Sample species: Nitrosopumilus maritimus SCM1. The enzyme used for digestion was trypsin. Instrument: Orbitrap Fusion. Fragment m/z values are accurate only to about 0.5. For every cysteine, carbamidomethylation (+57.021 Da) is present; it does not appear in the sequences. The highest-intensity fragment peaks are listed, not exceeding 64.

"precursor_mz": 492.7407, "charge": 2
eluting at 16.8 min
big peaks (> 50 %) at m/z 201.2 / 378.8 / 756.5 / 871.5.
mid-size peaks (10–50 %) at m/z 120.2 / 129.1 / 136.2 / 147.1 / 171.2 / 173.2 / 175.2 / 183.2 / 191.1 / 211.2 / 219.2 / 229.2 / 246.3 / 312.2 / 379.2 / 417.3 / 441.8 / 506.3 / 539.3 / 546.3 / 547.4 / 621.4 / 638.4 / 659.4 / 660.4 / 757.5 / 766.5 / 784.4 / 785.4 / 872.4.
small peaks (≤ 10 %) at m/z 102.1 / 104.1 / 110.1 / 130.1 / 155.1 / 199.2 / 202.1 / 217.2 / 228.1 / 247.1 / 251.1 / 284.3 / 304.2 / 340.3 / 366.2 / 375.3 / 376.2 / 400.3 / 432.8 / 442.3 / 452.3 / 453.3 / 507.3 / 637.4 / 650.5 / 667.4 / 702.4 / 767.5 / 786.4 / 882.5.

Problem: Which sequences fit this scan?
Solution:
1. LSYDMEVK | very strong, 99%

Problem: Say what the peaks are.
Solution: 147.1: y1 | 246.3: y2 | 375.3: y3 | 506.3: y4 | 621.4: y5 | 784.4: y6 | 871.5: y7 | 201.2: b2 | 129.1: y1-H2O | 228.1: y2-H2O | 229.2: y2-NH3 | 766.5: y6-H2O | 183.2: b2-H2O | 173.2: a2 | 104.1: imm(M) | 136.2: imm(Y) | 507.3: y4 iso1 | 872.4: y7 iso1